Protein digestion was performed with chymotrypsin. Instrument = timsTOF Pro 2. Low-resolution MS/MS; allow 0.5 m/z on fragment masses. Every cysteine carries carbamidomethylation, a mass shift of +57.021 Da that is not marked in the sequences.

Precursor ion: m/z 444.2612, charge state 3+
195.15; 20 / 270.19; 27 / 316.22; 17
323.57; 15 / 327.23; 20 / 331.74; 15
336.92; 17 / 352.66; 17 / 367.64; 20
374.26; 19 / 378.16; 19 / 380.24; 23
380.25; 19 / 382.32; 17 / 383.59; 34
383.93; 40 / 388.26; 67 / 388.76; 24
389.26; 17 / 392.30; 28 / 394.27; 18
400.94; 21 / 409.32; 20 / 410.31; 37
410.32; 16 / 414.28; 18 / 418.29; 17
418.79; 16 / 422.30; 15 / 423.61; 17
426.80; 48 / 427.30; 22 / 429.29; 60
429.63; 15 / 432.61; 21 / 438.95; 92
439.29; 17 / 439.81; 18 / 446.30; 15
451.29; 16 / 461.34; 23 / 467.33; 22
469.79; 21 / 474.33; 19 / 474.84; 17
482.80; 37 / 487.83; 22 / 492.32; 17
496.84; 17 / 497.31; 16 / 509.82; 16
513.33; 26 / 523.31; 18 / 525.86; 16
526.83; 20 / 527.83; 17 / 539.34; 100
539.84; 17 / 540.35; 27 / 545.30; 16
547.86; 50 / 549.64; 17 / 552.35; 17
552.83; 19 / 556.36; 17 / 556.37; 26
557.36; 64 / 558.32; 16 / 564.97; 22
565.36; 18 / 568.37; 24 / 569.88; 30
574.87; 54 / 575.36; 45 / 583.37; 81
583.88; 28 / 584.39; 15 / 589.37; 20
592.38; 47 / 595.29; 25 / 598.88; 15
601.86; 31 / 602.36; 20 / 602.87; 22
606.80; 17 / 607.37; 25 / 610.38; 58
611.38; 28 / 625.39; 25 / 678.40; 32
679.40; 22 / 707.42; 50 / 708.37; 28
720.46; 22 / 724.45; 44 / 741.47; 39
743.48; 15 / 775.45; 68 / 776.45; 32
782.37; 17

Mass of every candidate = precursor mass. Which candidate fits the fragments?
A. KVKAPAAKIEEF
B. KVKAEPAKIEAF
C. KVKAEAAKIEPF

B, sequence KVKAEPAKIEAF.

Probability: 99%
Assigned peaks: y5 (607.37), y6 (678.40), y7 (775.45), y7(2+) (388.26), y10(2+) (552.35), y11(2+) (601.86), b4 (427.30), b5 (556.37), b6(2+) (327.23), b7 (724.45), b8(2+) (426.80), b10(2+) (547.86), b11(2+) (583.37), y7+i (776.45)